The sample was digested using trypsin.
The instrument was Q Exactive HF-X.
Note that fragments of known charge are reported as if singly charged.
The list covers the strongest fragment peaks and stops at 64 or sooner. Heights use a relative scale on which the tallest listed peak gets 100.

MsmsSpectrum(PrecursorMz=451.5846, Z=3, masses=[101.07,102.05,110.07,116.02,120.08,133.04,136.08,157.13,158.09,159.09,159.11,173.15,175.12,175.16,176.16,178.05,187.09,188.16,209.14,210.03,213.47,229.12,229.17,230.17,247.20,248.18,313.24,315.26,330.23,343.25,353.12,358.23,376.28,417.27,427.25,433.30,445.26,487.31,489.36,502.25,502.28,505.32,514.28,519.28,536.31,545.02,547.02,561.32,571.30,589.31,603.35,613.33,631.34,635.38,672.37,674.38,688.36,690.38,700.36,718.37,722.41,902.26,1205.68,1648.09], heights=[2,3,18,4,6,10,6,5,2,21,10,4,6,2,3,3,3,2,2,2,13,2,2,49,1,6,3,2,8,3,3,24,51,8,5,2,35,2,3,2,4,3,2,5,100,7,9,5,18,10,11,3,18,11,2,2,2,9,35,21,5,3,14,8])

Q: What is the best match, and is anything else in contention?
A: [TMT6plex]-QSWSVC[Carbamidomethyl]K[TMT6plex] [very strong, 99%]

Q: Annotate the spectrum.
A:
- 536.31: y2
- 376.28: y1
- 230.17: whole tag
- 700.36: b4-H2O
- 445.26: b2
- 358.23: b1
- 718.37: b4
- 159.09: immonium W
- 631.34: b3
- 603.35: a3
- 635.38: y3
- 133.04: immonium C(cam)
- 690.38: a4
- 330.23: a1
- 417.27: a2
- 427.25: b2-H2O
- 519.28: y2-NH3
- 722.41: y4
- 613.33: b3-H2O
- 101.07: immonium Q

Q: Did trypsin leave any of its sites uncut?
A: None.

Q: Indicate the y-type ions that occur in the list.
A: y1, y2, y3 and y4.

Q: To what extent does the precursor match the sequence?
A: Error in ppm: -0.3 (calculated m/z 451.5847).